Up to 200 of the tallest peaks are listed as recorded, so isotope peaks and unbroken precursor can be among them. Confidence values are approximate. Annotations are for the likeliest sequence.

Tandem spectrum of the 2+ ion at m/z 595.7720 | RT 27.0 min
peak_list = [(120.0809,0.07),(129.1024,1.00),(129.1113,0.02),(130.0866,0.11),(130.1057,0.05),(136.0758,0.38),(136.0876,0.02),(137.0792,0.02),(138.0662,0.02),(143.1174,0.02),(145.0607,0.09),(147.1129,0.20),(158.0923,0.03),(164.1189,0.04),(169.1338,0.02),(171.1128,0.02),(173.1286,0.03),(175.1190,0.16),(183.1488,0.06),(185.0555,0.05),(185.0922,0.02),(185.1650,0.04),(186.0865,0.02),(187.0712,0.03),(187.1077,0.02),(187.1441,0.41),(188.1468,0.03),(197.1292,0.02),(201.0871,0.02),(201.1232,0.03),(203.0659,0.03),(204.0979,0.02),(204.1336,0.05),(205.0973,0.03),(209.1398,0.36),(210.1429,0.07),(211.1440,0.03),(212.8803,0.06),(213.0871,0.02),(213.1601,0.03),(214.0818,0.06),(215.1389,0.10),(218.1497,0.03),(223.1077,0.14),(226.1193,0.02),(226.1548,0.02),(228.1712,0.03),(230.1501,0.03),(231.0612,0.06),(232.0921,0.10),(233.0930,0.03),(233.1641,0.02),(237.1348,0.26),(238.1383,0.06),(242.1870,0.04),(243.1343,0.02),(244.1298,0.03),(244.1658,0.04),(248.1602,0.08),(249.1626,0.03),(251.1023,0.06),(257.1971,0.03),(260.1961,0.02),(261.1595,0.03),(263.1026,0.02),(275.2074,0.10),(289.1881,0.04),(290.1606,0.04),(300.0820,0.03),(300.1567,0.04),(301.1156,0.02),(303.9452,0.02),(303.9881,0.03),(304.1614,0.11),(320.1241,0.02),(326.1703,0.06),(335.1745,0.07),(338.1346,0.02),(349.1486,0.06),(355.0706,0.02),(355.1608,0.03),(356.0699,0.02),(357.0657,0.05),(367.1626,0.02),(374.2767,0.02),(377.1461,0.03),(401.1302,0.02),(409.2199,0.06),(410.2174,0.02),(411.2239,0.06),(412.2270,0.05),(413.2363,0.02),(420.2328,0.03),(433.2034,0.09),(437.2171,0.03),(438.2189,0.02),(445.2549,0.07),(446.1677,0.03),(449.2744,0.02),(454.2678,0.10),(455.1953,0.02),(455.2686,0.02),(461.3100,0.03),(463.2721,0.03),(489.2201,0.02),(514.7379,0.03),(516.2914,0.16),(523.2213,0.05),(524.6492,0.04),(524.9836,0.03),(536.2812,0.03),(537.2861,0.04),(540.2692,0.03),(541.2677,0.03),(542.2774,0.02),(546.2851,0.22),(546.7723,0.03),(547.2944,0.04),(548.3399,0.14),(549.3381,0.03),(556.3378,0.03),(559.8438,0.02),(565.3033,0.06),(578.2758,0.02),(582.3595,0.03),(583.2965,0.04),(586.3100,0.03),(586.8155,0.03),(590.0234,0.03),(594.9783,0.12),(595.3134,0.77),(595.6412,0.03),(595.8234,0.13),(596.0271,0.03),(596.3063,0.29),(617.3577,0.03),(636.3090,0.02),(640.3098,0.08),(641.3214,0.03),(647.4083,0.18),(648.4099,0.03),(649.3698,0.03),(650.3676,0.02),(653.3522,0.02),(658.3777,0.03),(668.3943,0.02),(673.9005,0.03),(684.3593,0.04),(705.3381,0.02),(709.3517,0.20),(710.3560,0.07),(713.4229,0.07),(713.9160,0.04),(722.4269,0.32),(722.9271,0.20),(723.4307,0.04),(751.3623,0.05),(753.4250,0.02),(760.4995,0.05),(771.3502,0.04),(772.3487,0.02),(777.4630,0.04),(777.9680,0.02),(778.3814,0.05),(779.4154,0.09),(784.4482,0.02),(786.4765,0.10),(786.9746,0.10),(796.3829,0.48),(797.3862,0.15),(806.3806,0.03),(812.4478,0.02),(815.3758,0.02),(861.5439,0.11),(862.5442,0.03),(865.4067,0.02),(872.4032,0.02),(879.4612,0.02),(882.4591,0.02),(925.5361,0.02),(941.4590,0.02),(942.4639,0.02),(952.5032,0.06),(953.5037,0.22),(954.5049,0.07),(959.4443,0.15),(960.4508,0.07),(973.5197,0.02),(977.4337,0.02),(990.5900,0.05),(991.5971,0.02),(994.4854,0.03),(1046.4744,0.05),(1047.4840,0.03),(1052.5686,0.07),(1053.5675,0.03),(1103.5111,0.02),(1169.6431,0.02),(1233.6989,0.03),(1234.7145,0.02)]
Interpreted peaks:
ion	m/z
y1	175.1190
y2	304.1614
y3	433.2034
y4	546.2851
y5	709.3517
y6	796.3829
y7	959.4443
y8	1046.4744
b2	145.0607
b3	232.0921
y1-NH3	158.0923
y8-H2O++	514.7379
b3-H2O	214.0818
b4-H2O	377.1461
a3	204.0979
SYS-H2O internal	320.1241
SYS internal	338.1346
imm Y	136.0758
imm Y isotope	137.0792
b3 isotope	233.0930
y5 isotope	710.3560
y6 isotope	797.3862
y7 isotope	960.4508
y8 isotope	1047.4840
ID: SGSYSYLEER
How sure: 99%
Formula: C51H75N13O20; Monoisotopic mass: 1189.5251 Da; Matched intensity: 20%; Backbone bonds with an ion: 8 of 9; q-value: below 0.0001; Source protein: Protein phosphatase 1 regulatory subunit 12A (PPP1R12A, O14974)
Looks chimeric with: HVAEVLEYTK [z=2] - y1 147.1129, b2 237.1348, y2 248.1602, y3 411.2239, b4 437.2171, b5 536.2812, y4 540.2692, b6 649.3698, y5 653.3522, y8 952.5032

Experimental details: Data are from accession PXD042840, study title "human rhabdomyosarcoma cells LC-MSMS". Organism of origin: Homo sapiens. Recorded for this sample: strain: RD cell line; EV-A71 strain H; material: cells; medium: DMEM with 2% FBS; treatment: EV-A71 infection + Pien Tze Huang; dose: 20 µg/mL Pien Tze Huang; MOI 0.01; time: 24 h. Protein digestion was performed with trypsin. Tandem mass spectra were obtained on Q Exactive HF by means of HCD fragmentation.